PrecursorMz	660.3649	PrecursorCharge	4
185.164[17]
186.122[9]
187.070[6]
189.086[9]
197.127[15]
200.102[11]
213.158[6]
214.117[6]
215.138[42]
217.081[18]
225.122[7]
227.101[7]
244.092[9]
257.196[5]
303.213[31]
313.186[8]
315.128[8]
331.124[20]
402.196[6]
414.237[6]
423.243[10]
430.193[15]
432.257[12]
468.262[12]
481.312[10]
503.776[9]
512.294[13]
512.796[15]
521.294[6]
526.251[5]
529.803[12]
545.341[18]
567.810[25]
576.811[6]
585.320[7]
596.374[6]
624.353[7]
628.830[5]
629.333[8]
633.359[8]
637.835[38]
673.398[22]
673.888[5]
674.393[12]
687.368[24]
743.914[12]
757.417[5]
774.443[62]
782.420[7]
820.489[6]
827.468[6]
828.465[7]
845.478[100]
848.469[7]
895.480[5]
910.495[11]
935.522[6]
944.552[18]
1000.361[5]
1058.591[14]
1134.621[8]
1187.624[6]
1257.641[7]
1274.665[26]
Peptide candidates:
* EIKKPELDAQLVSENVATQLEKR: 99%
Elemental formula: C114H196N32O39 | Error: -1.2 ppm | Explained intensity: 90% | From protein: Small ribosomal subunit protein uS3 (rpsC, A0A0K2G9M2) | Protein positions: 104-126 | Organism: Nitrospira moscoviensis | Order taken from the database: E1-K3, K4-P5, E6-Q10, K22-R23
Ions assigned:
185.164[17] internal LV-CO
186.122[9] internal NV-CO
187.070[6] internal DA
189.086[9] internal SE-CO
197.127[15] ?
200.102[11] internal AQ
213.158[6] internal LV
214.117[6] internal NV
215.138[42] a2
217.081[18] internal SE
225.122[7] b2-H2O
227.101[7] internal PE
244.092[9] internal EN
257.196[5] internal KK
303.213[31] y2
313.186[8] internal AQL
315.128[8] internal DAQ
331.124[20] internal SEN
402.196[6] ?
414.237[6] y7-H2O^2+
423.243[10] y7^2+
430.193[15] internal VSEN
432.257[12] y3
468.262[12] b8-H2O^2+
481.312[10] b4-H2O
503.776[9] b9-H2O^2+
512.294[13] ?
512.796[15] ?
521.294[6] y9-NH3^2+
526.251[5] internal PELDA
529.803[12] y9^2+
545.341[18] y4
567.810[25] b10-H2O^2+
576.811[6] b10^2+
585.320[7] y10-H2O^2+
596.374[6] b5
624.353[7] b11-H2O^2+
628.830[5] y11-H2O^2+
629.333[8] y11-NH3^2+
633.359[8] b11^2+
637.835[38] y11^2+
673.398[22] y5
673.888[5] b12-H2O^2+
674.393[12] ?
687.368[24] y12^2+
743.914[12] y13^2+
757.417[5] y6-NH3
774.443[62] y6
782.420[7] b14-NH3^2+
820.489[6] b7-H2O
827.468[6] y7-H2O
828.465[7] y7-NH3
845.478[100] y7
848.469[7] ?
895.480[5] ?
910.495[11] ?
935.522[6] b8-H2O
944.552[18] y8
1000.361[5] ?
1058.591[14] y9
1134.621[8] y20^2+
1187.624[6] y10
1257.641[7] y11-NH3
1274.665[26] y11

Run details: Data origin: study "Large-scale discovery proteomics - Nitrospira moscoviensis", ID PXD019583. The sample analysed here came from Nitrospira moscoviensis. Conditions of this sample: run type: fraction series; strain: M-1; genome: NZ_CP011801.1; material: cells; medium: NOB mineral salts medium with nitrite; setting: membrane bioreactor, steady state; extract: soluble protein fraction, high pH reversed-phase fractionated; fraction: high pH fraction 5. Protein cleavage by trypsin. What were the spectra measured on? Q Exactive.